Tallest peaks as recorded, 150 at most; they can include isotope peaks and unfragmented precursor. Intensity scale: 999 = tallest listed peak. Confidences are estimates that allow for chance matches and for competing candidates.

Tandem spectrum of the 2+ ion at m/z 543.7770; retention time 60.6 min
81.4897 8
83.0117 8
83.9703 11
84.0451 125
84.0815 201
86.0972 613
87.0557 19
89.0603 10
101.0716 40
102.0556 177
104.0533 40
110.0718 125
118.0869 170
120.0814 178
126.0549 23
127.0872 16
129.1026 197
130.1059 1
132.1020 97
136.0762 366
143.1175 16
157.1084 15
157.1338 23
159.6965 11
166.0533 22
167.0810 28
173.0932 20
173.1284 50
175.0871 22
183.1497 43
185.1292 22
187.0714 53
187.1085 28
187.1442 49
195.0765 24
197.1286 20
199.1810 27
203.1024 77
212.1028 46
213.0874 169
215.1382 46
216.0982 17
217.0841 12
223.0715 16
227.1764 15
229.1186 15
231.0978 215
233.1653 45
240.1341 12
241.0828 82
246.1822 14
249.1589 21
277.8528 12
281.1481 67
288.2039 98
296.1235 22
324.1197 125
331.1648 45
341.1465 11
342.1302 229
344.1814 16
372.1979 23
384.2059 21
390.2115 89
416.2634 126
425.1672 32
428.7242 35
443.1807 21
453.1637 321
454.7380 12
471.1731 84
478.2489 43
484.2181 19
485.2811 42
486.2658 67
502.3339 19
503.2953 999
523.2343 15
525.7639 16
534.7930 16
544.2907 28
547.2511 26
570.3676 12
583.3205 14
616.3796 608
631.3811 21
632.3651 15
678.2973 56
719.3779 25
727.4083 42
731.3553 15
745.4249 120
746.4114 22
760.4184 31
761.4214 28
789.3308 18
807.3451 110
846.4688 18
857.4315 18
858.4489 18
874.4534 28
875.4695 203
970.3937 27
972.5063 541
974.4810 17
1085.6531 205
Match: (-17.03)-QETELSQRI
Confidence: confident, 99%
Other candidates: none in contention
Elemental formula: C45H75N13O18
Calculated monoisotopic mass: 1085.5353 Da
Mass error: +3.8 ppm
Protein match: Condensin-2 complex subunit H2 (NCAPH2, Q6IBW4)
Protein positions: 487-495
Labelled peaks: 84.0451 [a1] | 86.0972 [L/I immonium] | 101.0716 [Q immonium] | 102.0556 [E immonium] | 132.1020 [y1] | 203.1024 [internal ET-CO] | 213.0874 [a2] | 216.0982 [internal SQ] | 223.0715 [b2-H2O] | 231.0978 [internal ET] | 241.0828 [b2] | 288.2039 [y2] | 324.1197 [b3-H2O] | 342.1302 [b3] | 344.1814 [internal TEL] | 372.1979 [internal SQR] | 416.2634 [y3] | 443.1807 [a4] | 453.1637 [b4-H2O] | 471.1731 [b4] | 485.2811 [y4-H2O] | 486.2658 [y4-NH3] | 503.2953 [y4] | 616.3796 [y5] | 727.4083 [y6-H2O] | 745.4249 [y6] | 846.4688 [y7]

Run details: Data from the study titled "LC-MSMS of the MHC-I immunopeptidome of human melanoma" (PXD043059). Taxon: Homo sapiens. Sample details: extract: MHC class I immunoprecipitated peptides. Prep note: protease digestion skipped. The measurements were made on orbitrap.